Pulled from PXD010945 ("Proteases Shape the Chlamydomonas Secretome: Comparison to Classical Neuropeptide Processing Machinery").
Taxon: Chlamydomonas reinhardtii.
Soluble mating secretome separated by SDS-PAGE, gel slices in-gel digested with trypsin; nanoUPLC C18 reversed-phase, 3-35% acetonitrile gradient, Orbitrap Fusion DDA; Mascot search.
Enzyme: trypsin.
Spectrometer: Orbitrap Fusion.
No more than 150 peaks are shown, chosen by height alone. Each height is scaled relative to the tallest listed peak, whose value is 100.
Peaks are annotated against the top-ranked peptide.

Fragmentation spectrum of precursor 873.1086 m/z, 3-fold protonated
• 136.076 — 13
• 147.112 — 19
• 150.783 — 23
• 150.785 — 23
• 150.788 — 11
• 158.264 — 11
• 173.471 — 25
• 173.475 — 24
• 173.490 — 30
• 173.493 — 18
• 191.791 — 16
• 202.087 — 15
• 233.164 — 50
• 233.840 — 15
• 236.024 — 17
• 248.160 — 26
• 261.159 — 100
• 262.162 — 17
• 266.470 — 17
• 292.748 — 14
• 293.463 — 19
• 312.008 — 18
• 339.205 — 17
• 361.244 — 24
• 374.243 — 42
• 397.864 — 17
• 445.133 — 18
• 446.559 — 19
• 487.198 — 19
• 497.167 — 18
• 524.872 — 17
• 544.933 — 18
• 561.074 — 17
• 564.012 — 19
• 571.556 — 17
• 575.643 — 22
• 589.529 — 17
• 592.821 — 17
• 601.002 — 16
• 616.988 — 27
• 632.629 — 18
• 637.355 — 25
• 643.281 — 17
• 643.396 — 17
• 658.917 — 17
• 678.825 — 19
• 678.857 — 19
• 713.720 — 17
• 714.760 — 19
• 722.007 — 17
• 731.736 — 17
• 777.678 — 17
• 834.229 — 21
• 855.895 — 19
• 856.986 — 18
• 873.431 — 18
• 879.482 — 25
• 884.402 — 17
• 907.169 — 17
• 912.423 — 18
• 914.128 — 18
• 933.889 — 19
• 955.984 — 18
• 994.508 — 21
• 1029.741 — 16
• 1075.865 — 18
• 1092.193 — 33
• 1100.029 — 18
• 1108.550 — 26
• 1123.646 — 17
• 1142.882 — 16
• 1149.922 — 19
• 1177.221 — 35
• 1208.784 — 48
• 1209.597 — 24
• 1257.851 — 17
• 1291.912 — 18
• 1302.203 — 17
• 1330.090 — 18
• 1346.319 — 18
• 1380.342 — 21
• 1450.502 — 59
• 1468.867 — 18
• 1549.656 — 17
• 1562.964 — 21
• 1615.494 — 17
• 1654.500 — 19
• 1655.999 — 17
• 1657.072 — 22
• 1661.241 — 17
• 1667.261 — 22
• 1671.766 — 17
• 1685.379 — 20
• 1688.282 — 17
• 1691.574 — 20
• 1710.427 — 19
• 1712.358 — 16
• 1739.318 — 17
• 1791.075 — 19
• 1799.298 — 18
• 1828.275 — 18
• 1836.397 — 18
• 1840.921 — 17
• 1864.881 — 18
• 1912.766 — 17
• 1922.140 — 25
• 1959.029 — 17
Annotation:
- y1 +K, 147.112
- y2 +T, 248.160
- y3 +L, 361.244
- y5 +FE, 637.355
- y7 +EL, 879.482
- y8 +D, 994.508
- y9 +N, 1108.550
- y10 +T, 1209.597
- b2 +IF, 261.159
- b3 +I, 374.243
- a2, 233.164
- imm. Y, 136.076
- b2 isotope, 262.162
Match: IFILYQAMEEGLTNDELFELTK
Est. probability: 0.90
Chemical formula: C120H185N25O38S; Calculated mass: 2616.3033 Da; Error: +0.3 ppm; Bond coverage: 10 of 21; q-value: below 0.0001; Protein match: Carbamoyl phosphate synthase arginine-specific large chain, chloroplastic (CHLRE_08g358580v5, A0A2K3DGA4); Residues: 515-536